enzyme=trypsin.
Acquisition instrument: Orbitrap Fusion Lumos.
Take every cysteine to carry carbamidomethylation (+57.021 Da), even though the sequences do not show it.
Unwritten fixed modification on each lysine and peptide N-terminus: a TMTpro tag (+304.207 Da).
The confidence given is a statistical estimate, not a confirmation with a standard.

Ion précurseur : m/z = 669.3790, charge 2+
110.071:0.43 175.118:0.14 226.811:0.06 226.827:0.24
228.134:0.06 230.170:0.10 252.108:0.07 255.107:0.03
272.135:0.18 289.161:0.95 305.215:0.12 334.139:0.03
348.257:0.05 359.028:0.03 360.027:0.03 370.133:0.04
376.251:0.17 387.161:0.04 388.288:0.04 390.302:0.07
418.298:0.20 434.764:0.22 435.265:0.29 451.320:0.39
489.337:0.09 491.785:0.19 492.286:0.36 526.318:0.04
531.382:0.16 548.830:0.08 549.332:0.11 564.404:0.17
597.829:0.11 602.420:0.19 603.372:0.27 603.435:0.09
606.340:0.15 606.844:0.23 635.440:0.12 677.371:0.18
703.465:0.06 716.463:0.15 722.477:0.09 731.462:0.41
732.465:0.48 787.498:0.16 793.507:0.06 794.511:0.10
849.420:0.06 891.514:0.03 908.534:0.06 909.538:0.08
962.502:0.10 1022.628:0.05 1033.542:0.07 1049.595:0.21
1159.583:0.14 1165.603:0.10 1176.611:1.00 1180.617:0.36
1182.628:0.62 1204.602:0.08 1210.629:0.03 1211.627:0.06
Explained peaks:
  175.118 y1
  272.135 y2-NH3
  289.161 y2
  305.215 intact tag
  334.139 int. AFD
  348.257 a1
  376.251 b1
  387.161 y3-NH3
  489.337 b2
  603.372 b3
  716.463 b4
  787.498 b5
  849.420 y7
  962.502 y8
  1049.595 b7
Peptide matches: {"ALNIAFDNR": "very strong, 99%"}
Formula: C53[13C]7H97N15[15N]2O17
Calculated mass: 1336.7424 Da
Error: +0.8 ppm
Bond coverage: 7 of 8
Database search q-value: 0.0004
Probably co-isolated: LLAEHNLDASAIK [z=3] - y1 451.320, b2 531.382, y2 564.404, b3 602.420, y3 635.440, y4 722.477, b4 731.462, y5 793.507, y6 908.534